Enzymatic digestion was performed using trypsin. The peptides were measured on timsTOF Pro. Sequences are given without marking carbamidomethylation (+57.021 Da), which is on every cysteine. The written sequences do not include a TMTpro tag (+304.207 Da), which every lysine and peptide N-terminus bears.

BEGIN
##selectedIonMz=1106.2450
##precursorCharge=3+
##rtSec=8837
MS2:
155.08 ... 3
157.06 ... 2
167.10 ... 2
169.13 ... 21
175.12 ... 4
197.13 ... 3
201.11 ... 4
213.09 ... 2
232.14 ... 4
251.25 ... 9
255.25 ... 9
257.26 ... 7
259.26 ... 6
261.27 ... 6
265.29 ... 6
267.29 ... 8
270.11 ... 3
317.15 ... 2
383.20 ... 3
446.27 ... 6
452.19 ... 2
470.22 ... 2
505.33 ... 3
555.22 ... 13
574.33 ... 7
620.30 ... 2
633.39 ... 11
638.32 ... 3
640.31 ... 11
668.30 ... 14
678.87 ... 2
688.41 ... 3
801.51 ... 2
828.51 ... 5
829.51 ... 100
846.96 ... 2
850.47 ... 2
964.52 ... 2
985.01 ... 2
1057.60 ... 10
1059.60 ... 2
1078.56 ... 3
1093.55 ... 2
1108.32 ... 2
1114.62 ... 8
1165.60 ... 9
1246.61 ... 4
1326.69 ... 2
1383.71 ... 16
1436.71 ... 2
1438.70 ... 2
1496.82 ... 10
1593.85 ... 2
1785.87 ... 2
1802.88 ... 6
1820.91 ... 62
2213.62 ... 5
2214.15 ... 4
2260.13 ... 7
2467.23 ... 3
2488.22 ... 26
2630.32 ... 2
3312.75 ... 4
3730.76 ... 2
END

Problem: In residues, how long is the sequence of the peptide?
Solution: 29 residues long.

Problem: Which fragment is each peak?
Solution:
mz,ion
175.12,y1
232.14,y2
446.27,y4
574.33,y5
850.47,y7
964.52,y8
1078.56,y9
1165.60,y10
1438.70,y13
1820.91,y17
2260.13,y22
2488.22,y24
505.33,b2
633.39,b3
829.51,b5
1057.60,b7
1114.62,b8
1326.69,b10
1383.71,b11
1496.82,b12
1593.85,b13
2467.23,b22
2630.32,b23
1802.88,y17-H2O
1093.55,y21-NH3++
801.51,a5
213.09,int(PD)
270.11,int(GPD)
470.22,int(PVDAS)
555.22,int(PMGPDG)

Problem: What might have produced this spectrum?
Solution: TVQPVPMGPDGLPVDASSVSNNYIQTLGR
ID confidence: 0.99
Close rivals: none

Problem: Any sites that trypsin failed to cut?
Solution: Missed cleavages: none.

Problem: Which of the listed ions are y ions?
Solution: y1, y2, y4, y5, y7, y8, y9, y10, y13, y17, y22 and y24.